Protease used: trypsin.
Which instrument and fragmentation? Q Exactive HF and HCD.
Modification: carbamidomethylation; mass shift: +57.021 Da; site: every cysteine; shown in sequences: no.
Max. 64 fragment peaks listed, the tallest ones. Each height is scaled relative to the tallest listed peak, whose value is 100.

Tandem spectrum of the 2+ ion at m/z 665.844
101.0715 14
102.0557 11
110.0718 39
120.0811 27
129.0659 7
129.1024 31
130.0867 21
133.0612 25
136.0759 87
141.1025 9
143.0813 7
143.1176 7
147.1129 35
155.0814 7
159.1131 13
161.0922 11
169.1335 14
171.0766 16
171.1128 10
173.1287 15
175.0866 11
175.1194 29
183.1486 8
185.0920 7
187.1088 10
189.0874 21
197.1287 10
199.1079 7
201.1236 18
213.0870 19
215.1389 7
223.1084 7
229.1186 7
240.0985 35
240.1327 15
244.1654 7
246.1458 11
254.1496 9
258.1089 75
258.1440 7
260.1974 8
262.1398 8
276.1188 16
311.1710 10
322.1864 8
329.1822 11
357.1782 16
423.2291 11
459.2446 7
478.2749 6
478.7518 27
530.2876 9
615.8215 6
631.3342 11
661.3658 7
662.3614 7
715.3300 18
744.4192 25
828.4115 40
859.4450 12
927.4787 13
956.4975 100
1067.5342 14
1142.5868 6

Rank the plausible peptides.
TSSVPDLTAHFR
Certainty: 0.99
Runners-up: -

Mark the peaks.
956.4975 y8; 258.1089 b3-H2O; 110.0718 Imm-H; 175.1194 y1; 478.7518 y8^2; 120.0811 Imm-F; 744.4192 y6; 189.0874 b2; 213.0870 internal PD; 201.1236 internal DL-CO; 171.0766 b2-H2O; 357.1782 b4-H2O; 276.1188 b3; 169.1335 internal VP-CO; 159.1131 internal SV-CO; 859.4450 y7; 161.0922 a2; 631.3342 y5; 197.1287 internal VP; 187.1088 internal SV; 530.2876 y4; 322.1864 y2; 215.1389 internal LT; 459.2446 y3; 229.1186 internal DL; 185.0920 internal PD-CO; 1142.5868 y10

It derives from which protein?
Uncharacterized protein (CELE_R13H4.2, A5Z2W3, Caenorhabditis elegans), residues 34 to 45.

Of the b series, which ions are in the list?
b2 and b3.

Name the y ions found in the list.
y1, y2, y3, y4, y5, y6, y7, y8 and y10.